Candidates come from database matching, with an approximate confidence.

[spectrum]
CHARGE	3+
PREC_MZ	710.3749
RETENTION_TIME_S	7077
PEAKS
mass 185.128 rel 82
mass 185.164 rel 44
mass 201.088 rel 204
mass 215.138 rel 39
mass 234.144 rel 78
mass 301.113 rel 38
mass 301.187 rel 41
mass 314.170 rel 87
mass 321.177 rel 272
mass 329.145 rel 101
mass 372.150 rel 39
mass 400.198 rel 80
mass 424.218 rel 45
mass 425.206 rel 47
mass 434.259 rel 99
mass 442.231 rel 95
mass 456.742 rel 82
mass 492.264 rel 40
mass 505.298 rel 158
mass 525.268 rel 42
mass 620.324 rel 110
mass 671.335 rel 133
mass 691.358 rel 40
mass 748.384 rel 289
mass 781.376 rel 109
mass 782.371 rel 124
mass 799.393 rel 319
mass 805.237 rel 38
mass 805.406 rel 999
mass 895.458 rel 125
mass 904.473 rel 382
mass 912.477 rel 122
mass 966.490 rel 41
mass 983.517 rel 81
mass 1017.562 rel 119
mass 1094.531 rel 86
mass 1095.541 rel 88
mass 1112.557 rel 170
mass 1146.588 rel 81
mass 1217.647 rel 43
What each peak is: 805.406 is y9, 904.473 is y10, 799.393 is b7, 748.384 is y8, 321.177 is y3, 201.088 is internal-AE, 1112.557 is b10, 505.298 is y5, 671.335 is b6, 895.458 is b8-NH3, 782.371 is b7-NH3, 912.477 is b8, 1017.562 is y11, 620.324 is y6, 781.376 is b7-H2O, 329.145 is b3, 434.259 is y4, 442.231 is b4, 1095.541 is b10-NH3, 314.170 is internal-AEI, 185.128 is internal-IA, 1146.588 is y12, 983.517 is b9, 234.144 is y2, 425.206 is b4-NH3, 424.218 is b4-H2O, 1217.647 is y13, 525.268 is b5-H2O, 966.490 is b9-NH3, 691.358 is y7, 215.138 is internal-IT, 301.113 is internal-GGAD
Peptide call: QAEITQQIAEIVGGADALSSK, 0.99
Molecular formula: C90H153N25O34 | Theoretical neutral mass: 2128.1012 Da | Precursor error: +0.8 ppm | Measured neutral mass: 2128.103 Da

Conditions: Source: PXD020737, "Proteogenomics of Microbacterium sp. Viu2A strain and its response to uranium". Organism: Microbacterium sp. Conditions of this sample: strain: Viu2A. Proteins were proteolysed with trypsin. Which instrument? Q Exactive HF.